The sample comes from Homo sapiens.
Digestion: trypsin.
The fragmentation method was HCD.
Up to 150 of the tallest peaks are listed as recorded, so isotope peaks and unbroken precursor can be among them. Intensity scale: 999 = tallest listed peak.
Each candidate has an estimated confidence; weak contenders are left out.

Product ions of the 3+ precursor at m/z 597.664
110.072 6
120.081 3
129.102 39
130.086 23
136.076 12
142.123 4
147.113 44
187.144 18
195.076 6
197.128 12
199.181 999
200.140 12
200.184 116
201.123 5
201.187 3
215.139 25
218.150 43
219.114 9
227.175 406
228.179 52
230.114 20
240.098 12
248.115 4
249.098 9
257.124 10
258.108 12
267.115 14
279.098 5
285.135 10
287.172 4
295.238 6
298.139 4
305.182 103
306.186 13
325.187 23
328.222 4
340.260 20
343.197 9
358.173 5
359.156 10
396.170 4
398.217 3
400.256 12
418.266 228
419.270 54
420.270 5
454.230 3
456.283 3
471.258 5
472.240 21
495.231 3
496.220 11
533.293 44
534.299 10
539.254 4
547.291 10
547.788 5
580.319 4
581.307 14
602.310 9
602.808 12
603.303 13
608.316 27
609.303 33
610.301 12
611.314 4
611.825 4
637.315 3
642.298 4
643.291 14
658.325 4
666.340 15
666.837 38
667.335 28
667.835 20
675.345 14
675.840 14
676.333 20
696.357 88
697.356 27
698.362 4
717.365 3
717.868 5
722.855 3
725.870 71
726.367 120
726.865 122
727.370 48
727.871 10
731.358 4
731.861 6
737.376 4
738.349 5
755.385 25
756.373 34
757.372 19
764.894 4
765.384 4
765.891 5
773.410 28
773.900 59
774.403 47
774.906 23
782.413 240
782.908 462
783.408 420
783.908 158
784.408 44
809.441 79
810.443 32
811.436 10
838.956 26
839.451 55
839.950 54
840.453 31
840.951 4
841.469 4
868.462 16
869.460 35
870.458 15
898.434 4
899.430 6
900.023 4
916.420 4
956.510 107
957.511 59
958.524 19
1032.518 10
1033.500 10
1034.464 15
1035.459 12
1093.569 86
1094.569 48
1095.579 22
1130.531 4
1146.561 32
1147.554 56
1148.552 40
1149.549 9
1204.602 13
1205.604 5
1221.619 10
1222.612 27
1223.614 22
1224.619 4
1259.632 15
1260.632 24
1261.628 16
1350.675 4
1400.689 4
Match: IIITQQHFIYDISAK with an M+1 precursor, probability 70%; alternatively IIITQQ(deam)HFIYDISAK, probability 15%
Source protein: Thyrotropin-releasing hormone-degrading ectoenzyme (TRHDE, Q9UKU6); Residues: 657-671; Organism: Homo sapiens; Precursor neutral mass: 1789.970 Da (M+1 peak)
Fragment ions, taking the likeliest candidate: y1 (147.11); y2 (218.15); y3 (305.18); y4 (418.27); y5 (533.29); y6 (696.36); y7 (809.44); y8 (956.51); y9 (1093.57); y9²⁺ (547.29); y10 (1221.62); y10²⁺ (611.31); y11²⁺ (675.35); y12²⁺ (725.87); y13²⁺ (782.41); y14²⁺ (838.96); b2 (227.18); b3 (340.26); y1-H2O (129.10); y1-NH3 (130.09); y2-H2O (200.14); y2-NH3 (201.12); y3-H2O (287.17); y4-H2O (400.26); y10-NH3 (1204.60); y10-H2O²⁺ (602.31); y10-NH3²⁺ (602.81); y11-H2O²⁺ (666.34); y11-NH3²⁺ (666.84); y13-H2O²⁺ (773.41); y13-NH3²⁺ (773.90); a2 (199.18); int(IT-CO) (187.14); int(IT-H2O) (197.13); int(IT) (215.14); int(TQ) (230.11); int(QQ) (257.12); int(YD) (279.10); int(HF) (285.14); int(ITQ-H2O) (325.19); int(IIT) (328.22); int(ITQ) (343.20); int(TQQ) (358.17); int(HFI) (398.22); int(IITQ) (456.28); int(ITQQ) (471.26); int(TQQH) (495.23); int(FIYD) (539.25); immonium H (110.07); immonium F (120.08); immonium Y (136.08); a2 iso1 (200.18); a2 iso2 (201.19); b2 iso1 (228.18); y3 iso1 (306.19); y4 iso1 (419.27); y4 iso2 (420.27); y5 iso1 (534.30); y9²⁺ iso1 (547.79); y11-NH3²⁺ iso1 (667.34); y11-NH3²⁺ iso2 (667.84); y11²⁺ iso1 (675.84); y6 iso1 (697.36); y6 iso2 (698.36); y12²⁺ iso1 (726.37); y12²⁺ iso2 (726.87); y12²⁺ iso3 (727.37); y13-NH3²⁺ iso1 (774.40); y13-NH3²⁺ iso2 (774.91); y13²⁺ iso1 (782.91); y13²⁺ iso2 (783.41); y13²⁺ iso3 (783.91); y7 iso1 (810.44); y14²⁺ iso1 (839.45); y14²⁺ iso2 (839.95); y14²⁺ iso3 (840.45); y8 iso1 (957.51); y9 iso1 (1094.57); y9 iso2 (1095.58); y10-NH3 iso1 (1205.60); y10 iso1 (1222.61); y10 iso2 (1223.61); y10 iso3 (1224.62)